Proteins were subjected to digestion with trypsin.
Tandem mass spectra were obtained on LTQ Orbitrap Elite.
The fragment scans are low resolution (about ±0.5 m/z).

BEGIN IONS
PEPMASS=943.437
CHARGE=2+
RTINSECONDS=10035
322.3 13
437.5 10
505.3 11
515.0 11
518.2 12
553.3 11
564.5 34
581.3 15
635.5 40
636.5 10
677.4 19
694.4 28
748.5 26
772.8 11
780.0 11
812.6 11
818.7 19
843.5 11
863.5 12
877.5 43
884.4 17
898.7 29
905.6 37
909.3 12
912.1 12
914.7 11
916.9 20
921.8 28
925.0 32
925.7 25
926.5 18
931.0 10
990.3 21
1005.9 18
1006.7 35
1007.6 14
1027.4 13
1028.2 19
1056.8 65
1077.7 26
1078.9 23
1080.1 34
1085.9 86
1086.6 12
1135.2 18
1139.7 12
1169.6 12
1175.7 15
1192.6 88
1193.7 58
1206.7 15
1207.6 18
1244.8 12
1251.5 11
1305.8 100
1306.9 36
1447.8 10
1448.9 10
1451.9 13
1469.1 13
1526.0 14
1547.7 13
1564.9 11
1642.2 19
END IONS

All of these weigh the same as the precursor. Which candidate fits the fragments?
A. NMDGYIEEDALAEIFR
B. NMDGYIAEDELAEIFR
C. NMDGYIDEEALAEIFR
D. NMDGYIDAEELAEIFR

Option D, NMDGYIDAEELAEIFR. Match counts for b and y ions: 13 for A, 14 for B, 14 for C and 16 for D.

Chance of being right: 0.99
Assignments: 322.3: y2 | 564.5: y4 | 635.5: y5 | 748.5: y6 | 877.5: y7 | 1006.7: y8 | 1077.7: y9 | 1192.6: y10 | 1305.8: y11 | 1526.0: y13 | 581.3: b5 | 694.4: b6 | 1251.5: b11 | 1564.9: b14 | 1175.7: y10-NH3 | 677.4: b6-NH3 | 863.5: b8-NH3 | 553.3: a5 | 636.5: y5 13C | 1007.6: y8 13C | 1193.7: y10 13C | 1306.9: y11 13C